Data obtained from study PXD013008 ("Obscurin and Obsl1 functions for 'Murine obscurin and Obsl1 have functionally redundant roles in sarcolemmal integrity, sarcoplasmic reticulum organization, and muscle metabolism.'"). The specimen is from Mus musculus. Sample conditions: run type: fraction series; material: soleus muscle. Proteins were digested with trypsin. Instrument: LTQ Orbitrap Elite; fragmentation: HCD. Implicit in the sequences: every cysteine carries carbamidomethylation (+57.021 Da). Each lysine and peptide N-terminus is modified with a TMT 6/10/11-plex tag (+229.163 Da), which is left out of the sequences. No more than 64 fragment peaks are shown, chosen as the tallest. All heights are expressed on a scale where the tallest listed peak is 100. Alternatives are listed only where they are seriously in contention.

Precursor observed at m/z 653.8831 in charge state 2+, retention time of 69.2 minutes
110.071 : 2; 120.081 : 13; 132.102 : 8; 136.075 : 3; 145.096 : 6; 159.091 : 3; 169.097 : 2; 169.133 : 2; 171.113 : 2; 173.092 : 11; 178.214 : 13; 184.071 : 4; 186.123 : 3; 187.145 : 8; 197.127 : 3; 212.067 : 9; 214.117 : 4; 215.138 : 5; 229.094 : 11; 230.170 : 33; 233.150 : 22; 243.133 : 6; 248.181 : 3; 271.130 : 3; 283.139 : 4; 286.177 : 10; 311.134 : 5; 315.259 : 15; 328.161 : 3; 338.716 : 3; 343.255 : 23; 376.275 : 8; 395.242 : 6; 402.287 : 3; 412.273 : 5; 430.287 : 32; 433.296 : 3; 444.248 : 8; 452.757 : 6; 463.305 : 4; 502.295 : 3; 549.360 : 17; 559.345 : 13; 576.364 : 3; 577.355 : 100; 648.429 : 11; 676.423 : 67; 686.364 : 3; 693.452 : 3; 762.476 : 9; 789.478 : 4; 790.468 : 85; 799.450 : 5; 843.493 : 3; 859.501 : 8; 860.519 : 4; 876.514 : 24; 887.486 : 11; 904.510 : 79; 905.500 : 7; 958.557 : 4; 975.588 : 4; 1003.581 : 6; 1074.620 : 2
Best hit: ISFVNNVATL
Confidence: very strong, 99%
Mods: only the fixed ones
Monoisotopic mass: 1305.7495 Da
Explained intensity: 81%
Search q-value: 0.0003
Protein's organism: Mus musculus
Termini: one end was not made by the enzyme
Peak assignments: imm(F) = 120.081; y1 = 132.102; AT-CO internal = 145.096; VA internal = 171.113; AT internal = 173.092; VN-CO internal = 186.123; VN internal = 214.117; y2-H2O = 215.138; NN internal = 229.094; whole tag = 230.170; y2 = 233.150; y3-H2O = 286.177; a1 = 315.259; VNN internal = 328.161; b1 = 343.255; b2-H2O = 412.273; b2 = 430.287; a3 = 549.360; b3-H2O = 559.345; b3 = 577.355; a4 = 648.429; b4 = 676.423; a5 = 762.476; b5 = 790.468; a6 = 876.514; b6-NH3 = 887.486; b6 = 904.510; a7 = 975.588; b7 = 1003.581; b8 = 1074.620